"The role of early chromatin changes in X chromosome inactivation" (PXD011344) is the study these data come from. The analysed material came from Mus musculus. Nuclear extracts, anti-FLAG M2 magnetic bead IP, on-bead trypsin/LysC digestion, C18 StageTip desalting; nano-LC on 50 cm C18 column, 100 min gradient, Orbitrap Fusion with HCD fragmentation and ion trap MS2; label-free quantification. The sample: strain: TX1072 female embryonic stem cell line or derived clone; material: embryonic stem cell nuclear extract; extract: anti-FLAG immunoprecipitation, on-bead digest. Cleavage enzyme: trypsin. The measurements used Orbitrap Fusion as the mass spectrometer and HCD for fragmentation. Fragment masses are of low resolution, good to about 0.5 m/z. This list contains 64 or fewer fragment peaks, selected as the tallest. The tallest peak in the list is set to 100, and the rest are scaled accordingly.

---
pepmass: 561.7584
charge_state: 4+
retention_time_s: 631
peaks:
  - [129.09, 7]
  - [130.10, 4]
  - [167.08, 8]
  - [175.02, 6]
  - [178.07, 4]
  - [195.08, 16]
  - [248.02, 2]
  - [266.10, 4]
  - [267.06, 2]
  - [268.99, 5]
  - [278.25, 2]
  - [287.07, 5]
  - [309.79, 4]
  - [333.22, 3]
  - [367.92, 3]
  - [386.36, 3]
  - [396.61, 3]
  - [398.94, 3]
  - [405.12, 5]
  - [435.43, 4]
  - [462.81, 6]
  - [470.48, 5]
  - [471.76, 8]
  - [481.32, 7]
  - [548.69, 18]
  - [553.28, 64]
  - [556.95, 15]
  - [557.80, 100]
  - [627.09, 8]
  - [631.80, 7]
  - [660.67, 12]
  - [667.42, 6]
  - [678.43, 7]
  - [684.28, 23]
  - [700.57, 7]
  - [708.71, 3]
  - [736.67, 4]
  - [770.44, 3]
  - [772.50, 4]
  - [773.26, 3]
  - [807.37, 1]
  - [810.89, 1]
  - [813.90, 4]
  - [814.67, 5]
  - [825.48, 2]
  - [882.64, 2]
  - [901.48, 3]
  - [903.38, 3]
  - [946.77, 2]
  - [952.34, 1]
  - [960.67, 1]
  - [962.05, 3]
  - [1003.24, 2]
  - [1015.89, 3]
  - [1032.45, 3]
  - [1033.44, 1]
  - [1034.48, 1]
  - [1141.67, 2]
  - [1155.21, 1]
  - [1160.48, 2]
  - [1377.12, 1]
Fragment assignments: y2 +WK at 333.22; y7 at 901.48; y8 +M at 1032.45; y12++ at 770.44; y13++ +S at 813.90; y14++ +H at 882.64; y16++ +GA at 946.77; y17+++ +S at 660.67; y18+++ +A at 684.28; b2 +GH at 195.08; b3 +A at 266.10; b6 +SGA at 481.32; b7++ +H at 309.79; b14++ at 736.67; y1-H2O at 129.09; y8 isotope at 1033.44
Candidates, best first:
1. GHASGAHSNQHQMKEHSSWK (almost certain)
PTMs: none; Molecular formula: C93H138N34O30S; Calculated mass: 2243.0039 Da; Error: +0.3 ppm; Cleavages seen: 10 of 19; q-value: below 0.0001; Protein's organism: Mus musculus; Residues whose order the peaks leave open: G1-H2, G5-A6, N9-Q12, E15-S18, W19-K20